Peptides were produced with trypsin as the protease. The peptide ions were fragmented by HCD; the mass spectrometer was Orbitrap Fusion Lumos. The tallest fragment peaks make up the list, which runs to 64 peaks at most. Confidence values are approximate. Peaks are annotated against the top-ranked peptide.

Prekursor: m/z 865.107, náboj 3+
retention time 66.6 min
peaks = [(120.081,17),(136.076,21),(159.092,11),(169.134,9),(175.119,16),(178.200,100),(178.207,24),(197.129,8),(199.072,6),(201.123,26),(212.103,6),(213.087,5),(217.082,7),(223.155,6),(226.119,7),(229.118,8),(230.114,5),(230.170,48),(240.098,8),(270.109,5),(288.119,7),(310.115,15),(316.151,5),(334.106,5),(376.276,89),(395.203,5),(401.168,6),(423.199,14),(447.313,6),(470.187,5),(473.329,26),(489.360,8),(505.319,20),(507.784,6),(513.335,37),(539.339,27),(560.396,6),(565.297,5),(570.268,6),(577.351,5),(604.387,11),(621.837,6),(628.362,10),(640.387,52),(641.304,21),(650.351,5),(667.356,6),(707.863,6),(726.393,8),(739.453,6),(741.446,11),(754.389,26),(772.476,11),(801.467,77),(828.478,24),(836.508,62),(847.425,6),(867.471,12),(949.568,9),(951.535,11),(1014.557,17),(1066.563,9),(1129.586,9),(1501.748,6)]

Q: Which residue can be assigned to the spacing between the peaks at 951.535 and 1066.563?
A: Subtraction gives 115.028, which matches the residue mass of aspartate (D) (115.027).

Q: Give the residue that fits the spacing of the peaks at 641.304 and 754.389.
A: The match is leucine or isoleucine (L/I): gap 113.085, residue mass 113.084.

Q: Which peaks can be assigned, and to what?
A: 120.081 (Imm-F) | 136.076 (Imm-Y) | 212.103 (b4(2+)) | 230.170 (cleaved tag) | 310.115 (b3) | 376.276 (y1) | 395.203 (a4) | 423.199 (b4) | 539.339 (y2) | 570.268 (b5) | 640.387 (y3) | 641.304 (b6) | 726.393 (a7) | 739.453 (y4) | 754.389 (b7) | 836.508 (y5) | 867.471 (b8) | 951.535 (y6) | 1066.563 (y7)

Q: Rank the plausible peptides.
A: GDHLFALLSSETQQDDPVTYK(+229.16)
Estimated probability: 0.99